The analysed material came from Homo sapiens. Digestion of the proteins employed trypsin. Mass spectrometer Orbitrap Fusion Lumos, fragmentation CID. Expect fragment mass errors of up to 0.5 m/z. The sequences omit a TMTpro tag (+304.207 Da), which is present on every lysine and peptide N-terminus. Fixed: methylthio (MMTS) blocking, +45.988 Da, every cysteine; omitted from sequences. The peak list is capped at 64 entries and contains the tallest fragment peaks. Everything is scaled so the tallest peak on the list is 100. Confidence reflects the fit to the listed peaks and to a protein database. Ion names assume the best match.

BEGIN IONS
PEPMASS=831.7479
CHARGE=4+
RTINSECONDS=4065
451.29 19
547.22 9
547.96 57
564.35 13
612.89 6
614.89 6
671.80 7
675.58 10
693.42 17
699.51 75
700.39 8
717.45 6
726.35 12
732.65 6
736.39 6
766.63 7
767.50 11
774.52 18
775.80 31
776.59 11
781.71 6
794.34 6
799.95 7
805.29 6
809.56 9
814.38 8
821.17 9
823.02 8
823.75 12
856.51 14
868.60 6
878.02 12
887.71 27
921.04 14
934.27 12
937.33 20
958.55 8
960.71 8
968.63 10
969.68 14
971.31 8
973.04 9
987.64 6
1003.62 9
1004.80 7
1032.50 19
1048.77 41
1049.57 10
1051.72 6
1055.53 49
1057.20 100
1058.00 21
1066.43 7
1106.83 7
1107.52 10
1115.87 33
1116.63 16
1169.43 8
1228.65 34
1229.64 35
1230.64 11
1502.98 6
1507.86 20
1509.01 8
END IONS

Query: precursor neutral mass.
That works out to 3322.962 Da: (m/z − 1.00728) × 4.

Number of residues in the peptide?
The peptide has 17 residues.

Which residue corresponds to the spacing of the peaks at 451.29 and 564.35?
Difference 113.06, in line with leucine or isoleucine (L/I) (residue mass 113.08).

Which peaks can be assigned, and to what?
451.29 → y1
564.35 → y2
693.42 → y3
856.51 → y4
1003.62 → y5
1228.65 → y7
614.89 → y7(2+)
887.71 → y9(2+)
937.33 → y10(2+)
987.64 → y11(2+)
1051.72 → y12(2+)
1115.87 → y13(2+)
969.68 → y16(3+)
547.96 → b4(2+)
726.35 → b7(2+)
775.80 → b8(2+)
1048.77 → b10(2+)
699.51 → b10(3+)
774.52 → b12(3+)
878.02 → b14(3+)
921.04 → b15(3+)
958.55 → b16(3+)
1106.83 → y13-H2O(2+)
823.75 → b13(3+) or b9-H2O(2+)
1004.80 → y5+i

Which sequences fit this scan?
LKEDQQTVLKPQFYEIK
Posterior probability: 99%
Other possibilities: -

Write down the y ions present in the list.
y1, y2, y3, y4, y5, y7, y9, y10, y11, y12, y13 and y16.